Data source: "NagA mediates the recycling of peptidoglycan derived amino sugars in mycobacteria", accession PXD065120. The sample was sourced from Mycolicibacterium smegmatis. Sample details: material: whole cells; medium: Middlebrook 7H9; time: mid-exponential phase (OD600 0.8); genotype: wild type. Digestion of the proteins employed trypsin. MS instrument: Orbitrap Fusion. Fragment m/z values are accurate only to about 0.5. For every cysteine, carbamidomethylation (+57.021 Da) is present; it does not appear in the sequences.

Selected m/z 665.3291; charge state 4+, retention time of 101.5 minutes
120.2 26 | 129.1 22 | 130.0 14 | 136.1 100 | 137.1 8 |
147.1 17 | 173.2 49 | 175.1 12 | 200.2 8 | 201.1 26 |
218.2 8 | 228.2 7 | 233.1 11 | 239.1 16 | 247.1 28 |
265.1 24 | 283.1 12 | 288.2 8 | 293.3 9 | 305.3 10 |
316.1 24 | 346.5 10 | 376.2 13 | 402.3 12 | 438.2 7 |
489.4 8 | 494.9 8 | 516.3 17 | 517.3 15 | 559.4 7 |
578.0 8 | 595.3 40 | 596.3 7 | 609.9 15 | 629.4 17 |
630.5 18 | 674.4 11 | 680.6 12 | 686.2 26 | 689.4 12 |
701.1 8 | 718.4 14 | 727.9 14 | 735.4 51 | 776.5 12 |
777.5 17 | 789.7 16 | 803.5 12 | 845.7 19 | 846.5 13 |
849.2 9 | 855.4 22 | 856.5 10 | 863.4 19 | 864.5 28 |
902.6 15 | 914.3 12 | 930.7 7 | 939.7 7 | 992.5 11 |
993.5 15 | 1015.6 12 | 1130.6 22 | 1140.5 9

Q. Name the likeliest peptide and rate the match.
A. EYYFNDHGAQIDRFVNSLIASAK - almost certain

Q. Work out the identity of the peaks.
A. 136.1 -> immonium Y, 735.4 -> y20 3+, 120.2 -> immonium F, 201.1 -> y2-NH3, 265.1 -> a2, 129.1 -> y1-H2O, 845.7 -> y16 2+, 147.1 -> y1, 789.7 -> y21 3+, 609.9 -> y17 3+, 902.6 -> y9, 376.2 -> y4, 803.5 -> y8, 689.4 -> y7, 402.3 -> y8 2+, 914.3 -> y17 2+, 305.3 -> y3, 293.3 -> b2, 489.4 -> y5, 200.2 -> y2-H2O, 218.2 -> y2, 288.2 -> y3-NH3, 438.2 -> b3-H2O

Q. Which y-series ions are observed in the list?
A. y1, y2, y3, y4, y5, y7, y8, y9, y16, y17, y20 and y21.

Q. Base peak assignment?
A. Assignment for m/z 136.1: immonium Y, i.e. the immonium ion of tyrosine.

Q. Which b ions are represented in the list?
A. b2.